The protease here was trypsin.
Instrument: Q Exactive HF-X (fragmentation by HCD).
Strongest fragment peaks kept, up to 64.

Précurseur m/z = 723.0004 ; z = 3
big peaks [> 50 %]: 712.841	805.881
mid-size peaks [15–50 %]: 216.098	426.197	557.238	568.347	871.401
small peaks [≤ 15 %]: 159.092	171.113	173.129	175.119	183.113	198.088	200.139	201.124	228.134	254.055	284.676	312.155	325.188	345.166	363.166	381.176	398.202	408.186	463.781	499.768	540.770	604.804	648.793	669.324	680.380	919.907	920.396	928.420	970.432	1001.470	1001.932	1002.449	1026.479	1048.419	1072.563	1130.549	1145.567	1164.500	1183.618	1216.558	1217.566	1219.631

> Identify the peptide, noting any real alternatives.
- [Gln->pyro-Glu]-QVTNMWSEQERDTFREK: confident

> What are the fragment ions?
[(805.88, "y12(2+)"), (712.84, "y11(2+)"), (426.20, "b4"), (871.40, "y13(2+)"), (216.10, "internal TN"), (557.24, "b5"), (928.42, "y14(2+)"), (183.11, "a2"), (669.32, "y10(2+)"), (312.16, "b3"), (159.09, "imm W"), (604.80, "y9(2+)"), (173.13, "internal VT-CO"), (919.91, "y14-NH3(2+)"), (408.19, "b4-H2O"), (398.20, "y6(2+)"), (198.09, "internal TN-H2O"), (201.12, "internal VT"), (970.43, "y15-NH3(2+)"), (540.77, "y8(2+)"), (1001.93, "b16-H2O(2+)")]